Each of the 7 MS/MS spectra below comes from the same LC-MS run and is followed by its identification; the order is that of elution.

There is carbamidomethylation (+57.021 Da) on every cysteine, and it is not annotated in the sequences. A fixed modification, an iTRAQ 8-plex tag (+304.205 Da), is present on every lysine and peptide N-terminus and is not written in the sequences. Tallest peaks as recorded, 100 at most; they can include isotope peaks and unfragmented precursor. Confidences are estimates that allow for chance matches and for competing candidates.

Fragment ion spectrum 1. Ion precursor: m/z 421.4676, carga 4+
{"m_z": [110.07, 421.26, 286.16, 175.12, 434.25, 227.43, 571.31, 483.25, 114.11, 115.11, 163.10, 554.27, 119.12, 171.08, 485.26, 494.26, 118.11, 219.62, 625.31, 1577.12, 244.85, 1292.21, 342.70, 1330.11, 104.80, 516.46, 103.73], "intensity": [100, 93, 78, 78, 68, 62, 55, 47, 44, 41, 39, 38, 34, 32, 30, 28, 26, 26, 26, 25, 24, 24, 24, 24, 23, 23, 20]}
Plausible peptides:
#1 EHLTSDAAAGNHR	0.99
Cleavages seen: 8 of 12; Residues whose order the peaks leave open: T4-D6, G10-H12
Annotation:
mz,ion
175.12,y(1)
483.25,y(4)
554.27,y(5)
625.31,y(6)
434.25,b(1)
571.31,b(2)
286.16,b(2)++
342.70,b(3)++
494.26,b(6)++
485.26,b(6)-H2O++
110.07,immonium H
114.11,reporter ion
115.11,reporter ion
118.11,reporter ion
119.12,reporter ion

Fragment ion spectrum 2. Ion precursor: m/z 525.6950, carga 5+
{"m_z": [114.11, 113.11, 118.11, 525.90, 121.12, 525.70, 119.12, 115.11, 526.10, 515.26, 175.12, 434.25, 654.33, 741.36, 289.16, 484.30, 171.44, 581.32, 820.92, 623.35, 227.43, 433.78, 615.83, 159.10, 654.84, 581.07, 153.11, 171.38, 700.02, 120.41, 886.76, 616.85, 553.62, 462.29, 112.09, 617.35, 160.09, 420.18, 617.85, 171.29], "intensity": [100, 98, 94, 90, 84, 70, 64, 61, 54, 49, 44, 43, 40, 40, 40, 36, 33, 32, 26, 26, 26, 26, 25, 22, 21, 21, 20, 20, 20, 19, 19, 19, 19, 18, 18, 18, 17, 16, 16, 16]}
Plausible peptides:
#1 EKTPPRPQGQRPEPENR	0.95
Cleavages seen: 8 of 16; Protein: E3 ubiquitin-protein ligase RNF (RNF185, A0A452FJF2); Protein's organism: Capra hircus; Residues whose order the peaks leave open: P4-R6, P7-R11, P12-E13, P14-E15
Annotation:
mz,ion
175.12,y(1)
289.16,y(2)
515.26,y(4)
741.36,y(6)
654.33,y(11)++
434.25,b(1)
433.78,b(2)++
484.30,b(3)++
820.92,y(14)-NH3++
525.70,parent^5
112.09,immonium R-NH3
113.11,reporter ion
114.11,reporter ion
115.11,reporter ion
118.11,reporter ion
119.12,reporter ion
121.12,reporter ion
525.90,parent^5 iso1
526.10,parent^5 iso2
654.84,y(11)++ iso1

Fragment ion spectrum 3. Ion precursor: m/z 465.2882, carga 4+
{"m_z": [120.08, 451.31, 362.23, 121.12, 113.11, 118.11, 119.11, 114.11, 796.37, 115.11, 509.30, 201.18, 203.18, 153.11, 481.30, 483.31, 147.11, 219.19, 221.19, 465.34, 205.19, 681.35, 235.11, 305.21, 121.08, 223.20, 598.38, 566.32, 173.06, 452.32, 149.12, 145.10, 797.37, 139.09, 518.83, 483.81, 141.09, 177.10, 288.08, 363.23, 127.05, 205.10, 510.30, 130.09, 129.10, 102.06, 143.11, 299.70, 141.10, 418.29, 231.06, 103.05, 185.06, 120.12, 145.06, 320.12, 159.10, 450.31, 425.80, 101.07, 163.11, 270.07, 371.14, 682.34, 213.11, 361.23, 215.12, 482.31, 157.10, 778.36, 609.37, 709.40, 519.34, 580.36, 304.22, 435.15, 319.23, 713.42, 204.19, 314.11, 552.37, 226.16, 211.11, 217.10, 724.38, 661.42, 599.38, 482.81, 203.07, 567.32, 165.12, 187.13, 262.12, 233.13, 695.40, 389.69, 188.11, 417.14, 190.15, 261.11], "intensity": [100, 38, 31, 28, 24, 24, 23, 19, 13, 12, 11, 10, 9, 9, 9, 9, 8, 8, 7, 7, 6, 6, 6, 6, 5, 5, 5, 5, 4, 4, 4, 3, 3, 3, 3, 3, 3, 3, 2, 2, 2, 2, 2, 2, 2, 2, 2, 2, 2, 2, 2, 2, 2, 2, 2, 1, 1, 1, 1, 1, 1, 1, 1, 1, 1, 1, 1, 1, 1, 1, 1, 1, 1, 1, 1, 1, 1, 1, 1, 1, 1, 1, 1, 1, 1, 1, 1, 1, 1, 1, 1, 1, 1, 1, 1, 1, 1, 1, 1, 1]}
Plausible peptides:
#1 LKDAIEEK	0.90
Cleavages seen: 7 of 7; Residues whose order the peaks leave open: none
Annotation:
mz,ion
451.31,y(1)
226.16,y(1)++
580.36,y(2)
709.40,y(3)
418.29,b(1)
425.80,b(2)++
483.31,b(3)++
518.83,b(4)++
102.06,immonium E
305.21,intact tag
113.11,reporter ion
114.11,reporter ion
115.11,reporter ion
118.11,reporter ion
119.11,reporter ion
120.12,reporter ion
121.12,reporter ion
452.32,y(1) iso1
483.81,b(3)++ iso1
519.34,b(4)++ iso1

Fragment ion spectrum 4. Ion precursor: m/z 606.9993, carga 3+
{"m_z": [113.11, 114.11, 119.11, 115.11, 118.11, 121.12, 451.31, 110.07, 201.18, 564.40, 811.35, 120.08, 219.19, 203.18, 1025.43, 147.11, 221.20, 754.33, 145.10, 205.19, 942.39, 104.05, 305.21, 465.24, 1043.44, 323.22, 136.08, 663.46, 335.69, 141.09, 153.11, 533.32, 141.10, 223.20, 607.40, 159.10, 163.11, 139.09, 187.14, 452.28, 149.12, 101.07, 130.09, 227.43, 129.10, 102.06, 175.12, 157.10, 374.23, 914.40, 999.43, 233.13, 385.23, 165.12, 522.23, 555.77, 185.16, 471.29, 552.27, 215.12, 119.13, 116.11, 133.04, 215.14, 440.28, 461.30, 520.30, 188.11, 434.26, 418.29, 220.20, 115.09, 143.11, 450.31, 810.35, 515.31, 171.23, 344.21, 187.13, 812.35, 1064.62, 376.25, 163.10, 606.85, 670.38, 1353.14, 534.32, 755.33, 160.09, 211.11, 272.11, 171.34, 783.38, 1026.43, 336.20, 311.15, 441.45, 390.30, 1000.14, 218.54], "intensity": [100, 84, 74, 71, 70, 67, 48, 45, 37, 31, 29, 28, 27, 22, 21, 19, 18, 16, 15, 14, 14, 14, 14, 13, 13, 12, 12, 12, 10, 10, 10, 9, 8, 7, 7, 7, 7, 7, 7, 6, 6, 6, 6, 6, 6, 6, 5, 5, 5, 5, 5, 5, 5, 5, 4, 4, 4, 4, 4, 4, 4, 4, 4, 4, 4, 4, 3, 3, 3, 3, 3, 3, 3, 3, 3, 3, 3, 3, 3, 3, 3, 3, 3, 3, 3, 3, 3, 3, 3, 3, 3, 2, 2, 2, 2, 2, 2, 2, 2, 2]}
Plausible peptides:
#1 CSSDGMTLVLK	0.99
Cleavages seen: 9 of 10; Residues whose order the peaks leave open: S3-D4
Annotation:
mz,ion
451.31,y(1)
564.40,y(2)
663.46,y(3)
465.24,b(1)
552.27,b(2)
754.33,b(4)
811.35,b(5)
942.39,b(6)
1043.44,b(7)
1025.43,b(7)-H2O
914.40,a(6)
104.05,immonium M
133.04,immonium C(cam)
305.21,intact tag
113.11,reporter ion
114.11,reporter ion
115.11,reporter ion
116.11,reporter ion
118.11,reporter ion
119.11,reporter ion
121.12,reporter ion
755.33,b(4) iso1
812.35,b(5) iso1

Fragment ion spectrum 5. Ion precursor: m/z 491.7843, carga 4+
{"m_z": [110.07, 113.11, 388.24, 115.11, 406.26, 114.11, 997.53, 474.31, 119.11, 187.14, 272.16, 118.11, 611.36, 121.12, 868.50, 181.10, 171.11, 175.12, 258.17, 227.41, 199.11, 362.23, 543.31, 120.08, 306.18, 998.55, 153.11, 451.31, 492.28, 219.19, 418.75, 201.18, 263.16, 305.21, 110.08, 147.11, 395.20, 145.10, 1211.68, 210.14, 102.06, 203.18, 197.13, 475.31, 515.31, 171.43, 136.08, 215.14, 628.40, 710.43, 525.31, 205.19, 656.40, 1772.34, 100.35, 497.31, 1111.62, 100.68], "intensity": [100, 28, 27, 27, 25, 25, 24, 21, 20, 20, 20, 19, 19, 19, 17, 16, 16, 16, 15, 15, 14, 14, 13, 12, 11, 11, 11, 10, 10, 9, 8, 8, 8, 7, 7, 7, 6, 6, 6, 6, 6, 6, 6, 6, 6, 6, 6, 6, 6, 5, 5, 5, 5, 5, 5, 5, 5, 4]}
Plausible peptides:
#1 THLPTIESAVHSVLR	0.99
Cleavages seen: 10 of 14; Protein: IKBKB interacting protein (IKBIP, A0A452F4D4); Protein's organism: Capra hircus; Residues whose order the peaks leave open: T5-I6, S8-A9, S12-L14
Annotation:
mz,ion
175.12,y(1)
474.31,y(4)
611.36,y(5)
306.18,y(5)++
710.43,y(6)
868.50,y(8)
997.53,y(9)
1211.68,y(11)
406.26,b(1)
543.31,b(2)
272.16,b(2)++
656.40,b(3)
525.31,b(2)-H2O
263.16,b(2)-H2O++
418.75,b(5)-H2O++
515.31,a(2)
628.40,a(3)
171.11,int AV
181.10,int PT-H2O
187.14,int TI-CO
197.13,int TI-H2O
199.11,int PT
215.14,int TI
102.06,immonium E
110.07,immonium H
305.21,intact tag
113.11,reporter ion
114.11,reporter ion
115.11,reporter ion
118.11,reporter ion
119.11,reporter ion
121.12,reporter ion
475.31,y(4) iso1

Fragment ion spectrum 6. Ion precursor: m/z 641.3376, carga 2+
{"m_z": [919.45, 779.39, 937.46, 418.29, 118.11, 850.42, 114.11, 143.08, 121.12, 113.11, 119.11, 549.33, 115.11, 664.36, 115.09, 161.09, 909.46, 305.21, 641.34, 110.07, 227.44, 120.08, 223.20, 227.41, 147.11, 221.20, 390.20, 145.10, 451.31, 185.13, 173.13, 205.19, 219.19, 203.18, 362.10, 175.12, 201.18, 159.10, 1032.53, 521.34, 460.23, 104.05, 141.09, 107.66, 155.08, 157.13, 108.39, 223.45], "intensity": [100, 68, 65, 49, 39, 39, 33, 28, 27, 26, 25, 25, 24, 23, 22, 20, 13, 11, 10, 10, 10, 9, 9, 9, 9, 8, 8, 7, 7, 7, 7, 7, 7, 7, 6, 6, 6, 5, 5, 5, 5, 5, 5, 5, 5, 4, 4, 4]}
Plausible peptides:
#1 LMDDASIAAA	0.90
Cleavages seen: 7 of 9; Protein: Trafficking protein particle complex subunit 11 (TRAPPC11, A0A452E7D5); Protein's organism: Capra hircus; Residues whose order the peaks leave open: I7-A8
Annotation:
mz,ion
161.09,y(2)
418.29,b(1)
549.33,b(2)
664.36,b(3)
779.39,b(4)
850.42,b(5)
937.46,b(6)
143.08,y(2)-H2O
919.45,b(6)-H2O
1032.53,b(7)-H2O
521.34,a(2)
909.46,a(6)
157.13,int IA-CO
185.13,int IA
362.10,int MDD
104.05,immonium M
305.21,intact tag
113.11,reporter ion
114.11,reporter ion
115.11,reporter ion
118.11,reporter ion
119.11,reporter ion
121.12,reporter ion

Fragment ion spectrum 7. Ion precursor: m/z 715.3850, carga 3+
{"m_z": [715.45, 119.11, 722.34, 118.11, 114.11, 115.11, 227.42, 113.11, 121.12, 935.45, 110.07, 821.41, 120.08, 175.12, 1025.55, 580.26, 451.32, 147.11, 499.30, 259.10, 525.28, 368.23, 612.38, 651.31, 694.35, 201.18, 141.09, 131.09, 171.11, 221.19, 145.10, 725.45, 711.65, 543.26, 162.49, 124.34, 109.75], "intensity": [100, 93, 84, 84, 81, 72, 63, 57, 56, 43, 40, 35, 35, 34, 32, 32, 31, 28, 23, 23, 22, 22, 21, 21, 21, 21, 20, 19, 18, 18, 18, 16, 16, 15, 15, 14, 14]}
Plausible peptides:
#1 CDAAVNLAGENILNPLR	0.98
Cleavages seen: 9 of 16; Protein: Short chain dehydrogenase/reductase family 39U member 1 (SDR39U1, A0A452EMN0); Protein's organism: Capra hircus; Residues whose order the peaks leave open: C1-D2, L7-A8, G9-I12, N14-L16
Annotation:
mz,ion
175.12,y(1)
499.30,y(4)
612.38,y(5)
1025.55,y(9)
580.26,b(2)
651.31,b(3)
722.34,b(4)
821.41,b(5)
935.45,b(6)
368.23,y(3)-NH3
694.35,a(4)
113.11,reporter ion
114.11,reporter ion
115.11,reporter ion
118.11,reporter ion
119.11,reporter ion
121.12,reporter ion

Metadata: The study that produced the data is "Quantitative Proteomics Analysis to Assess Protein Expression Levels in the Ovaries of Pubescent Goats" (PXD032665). This one is from Capra hircus. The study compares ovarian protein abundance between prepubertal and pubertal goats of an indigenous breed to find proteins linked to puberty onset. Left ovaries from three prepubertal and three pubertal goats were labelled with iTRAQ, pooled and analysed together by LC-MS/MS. Conditions of this sample: strain: Anhui white goat; material: ovary; itraq mix: prepubertal and pubertal ovaries. Enzyme: trypsin. The spectra were recorded on Q Exactive HF.